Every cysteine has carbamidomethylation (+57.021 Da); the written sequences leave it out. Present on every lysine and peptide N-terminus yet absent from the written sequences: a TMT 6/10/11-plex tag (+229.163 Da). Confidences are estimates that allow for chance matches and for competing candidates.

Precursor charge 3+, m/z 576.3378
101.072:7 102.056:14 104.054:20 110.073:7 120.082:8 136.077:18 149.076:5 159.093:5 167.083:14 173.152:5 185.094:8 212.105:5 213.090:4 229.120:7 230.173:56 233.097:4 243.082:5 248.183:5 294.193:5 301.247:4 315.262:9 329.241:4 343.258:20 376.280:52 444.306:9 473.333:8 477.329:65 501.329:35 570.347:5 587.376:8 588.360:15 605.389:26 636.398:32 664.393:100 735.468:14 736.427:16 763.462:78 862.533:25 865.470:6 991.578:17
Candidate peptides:
* ITGYVVEMQTK (confidence 99%)
Theoretical neutral mass: 1725.9741 Da; Explained intensity: 88%; Protein: Titin (Ttn, A2ASS6); Precursor neutral mass: 1725.992 Da; Order not fixed by the main ion series: none
Interpreted peaks:
101.072	Imm-Q
102.056	Imm-E
104.054	Imm-M
136.077	Imm-Y
229.120	internal VE
230.173	cleaved tag
294.193	y3-H2O++
315.262	a1
343.258	b1
376.280	y1
444.306	b2
473.333	a3
477.329	y2
501.329	b3
587.376	y3-H2O
588.360	y3-NH3
605.389	y3
636.398	a4
664.393	b4
735.468	a5
736.427	y4
763.462	b5
862.533	b6
865.470	y5
991.578	b7

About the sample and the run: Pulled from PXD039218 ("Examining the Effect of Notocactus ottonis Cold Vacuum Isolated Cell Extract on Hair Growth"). Digested with trypsin. Instrument: Q Exactive; fragmentation: HCD.